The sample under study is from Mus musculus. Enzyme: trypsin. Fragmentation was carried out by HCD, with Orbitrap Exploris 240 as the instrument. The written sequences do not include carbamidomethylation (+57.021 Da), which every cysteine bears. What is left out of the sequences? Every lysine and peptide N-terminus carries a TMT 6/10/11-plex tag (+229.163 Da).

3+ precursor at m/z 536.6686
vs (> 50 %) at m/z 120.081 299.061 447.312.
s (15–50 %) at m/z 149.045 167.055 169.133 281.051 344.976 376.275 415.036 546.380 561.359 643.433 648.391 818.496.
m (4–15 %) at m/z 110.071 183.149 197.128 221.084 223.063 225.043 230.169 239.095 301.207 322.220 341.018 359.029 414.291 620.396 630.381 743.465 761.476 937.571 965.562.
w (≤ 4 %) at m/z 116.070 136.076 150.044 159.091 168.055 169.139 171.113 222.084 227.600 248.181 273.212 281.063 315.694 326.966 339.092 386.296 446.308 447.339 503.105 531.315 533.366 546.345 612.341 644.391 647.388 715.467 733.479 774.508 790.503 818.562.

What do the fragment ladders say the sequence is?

Since the precursor at m/z 536.6686 has charge 3+, its neutral mass is 1606.984 Da.

The y ladder begins at 19.018 (water plus a proton) and is read from the C-terminus:
y1 376.275: +357.257 = K(+229.16)
y2 447.312: +71.037 = A
y3 546.380: +99.068 = V
y4 643.433: +97.053 = P
y5 790.503: +147.070 = F
Subtracting the last y ion from MH+: 817.49 = an unresolved gap

b series, reading in from the N-terminus, initial value a proton (1.007):
b1 301.207: +300.200 = A with the terminal +229.16
b2 414.291: +113.084 = L/I
b3 561.359: +147.068 = F
b4 648.391: +87.032 = S
b5 761.476: +113.085 = L/I
b6 818.496: +57.020 = G
b7 965.562: +147.066 = F

The matched sequence, ALFSIGFPVAK, has a theoretical mass of 1606.985 Da. The ladders do not distinguish L from I.

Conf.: high
Explained peaks:
y1: 376.275
y2: 447.312
y3: 546.380
y4: 643.433
y4 2+: 322.220
y5: 790.503
b1: 301.207
b2: 414.291
b3: 561.359
b4: 648.391
b5: 761.476
b6: 818.496
b7: 965.562
b4-H2O: 630.381
b5-H2O: 743.465
a1: 273.212
a2: 386.296
a3: 533.366
a4: 620.396
a5: 733.479
a7: 937.571
internal PV-CO: 169.133
internal IG: 171.113
internal PV: 197.128
immonium F: 120.081
tag ion: 230.169